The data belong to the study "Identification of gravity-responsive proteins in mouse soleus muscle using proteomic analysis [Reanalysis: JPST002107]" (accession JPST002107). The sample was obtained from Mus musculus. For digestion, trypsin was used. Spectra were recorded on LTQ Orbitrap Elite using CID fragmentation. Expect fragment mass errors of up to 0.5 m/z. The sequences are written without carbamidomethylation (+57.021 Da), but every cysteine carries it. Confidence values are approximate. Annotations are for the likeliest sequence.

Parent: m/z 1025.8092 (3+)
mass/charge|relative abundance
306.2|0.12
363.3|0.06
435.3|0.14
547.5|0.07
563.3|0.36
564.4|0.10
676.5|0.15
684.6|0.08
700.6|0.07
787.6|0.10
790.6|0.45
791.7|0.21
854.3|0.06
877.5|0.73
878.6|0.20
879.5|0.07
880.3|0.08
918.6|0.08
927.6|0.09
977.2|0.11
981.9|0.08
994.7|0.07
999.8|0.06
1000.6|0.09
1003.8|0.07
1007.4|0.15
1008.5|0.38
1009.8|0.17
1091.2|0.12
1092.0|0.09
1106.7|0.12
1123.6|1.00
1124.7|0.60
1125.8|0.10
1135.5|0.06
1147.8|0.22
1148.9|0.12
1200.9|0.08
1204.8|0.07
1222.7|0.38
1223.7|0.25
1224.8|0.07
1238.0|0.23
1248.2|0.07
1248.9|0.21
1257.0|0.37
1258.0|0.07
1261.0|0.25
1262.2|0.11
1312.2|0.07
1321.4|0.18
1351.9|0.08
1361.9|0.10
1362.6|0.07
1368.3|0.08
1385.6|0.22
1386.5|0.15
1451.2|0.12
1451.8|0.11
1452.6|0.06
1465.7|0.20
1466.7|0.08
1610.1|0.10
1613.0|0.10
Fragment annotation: 306.2 (y2), 435.3 (y3), 563.3 (y4), 676.5 (y5), 790.6 (y6), 877.5 (y7), 1008.5 (y8), 1123.6 (y9), 1222.7 (y10), 1465.7 (y12), 1613.0 (y13), 927.6 (b16^2), 977.2 (b17^2), 1200.9 (b21^2), 1257.0 (b22^2), 1321.4 (b23^2), 1385.6 (b24^2), 1451.2 (b25^2), 1204.8 (y10-H2O), 1000.6 (b9-NH3), 1091.2 (b19-H2O^2), 1248.2 (b22-H2O^2), 1312.2 (b23-H2O^2), 918.6 (b16-H2O^2 or a8), 564.4 (y4+i), 791.7 (y6+i), 878.6 (y7+i), 1124.7 (y9+i), 1223.7 (y10+i), 1466.7 (y12+i)
Possible identities:
#1 LKEAQN[Deamidated]TCAMLTTFNEVDMSNIQEMR (30%)
#2 LKEAQNTCAMLTTFN[Deamidated]EVDMSNIQEMR (20%)
#3 LKEAQNTCAMLTTFNEVDMSNIQEMR isolated at M+1 (15%)
#4 LKEAQ[Deamidated]NTCAMLTTFNEVDMSNIQEMR (10%)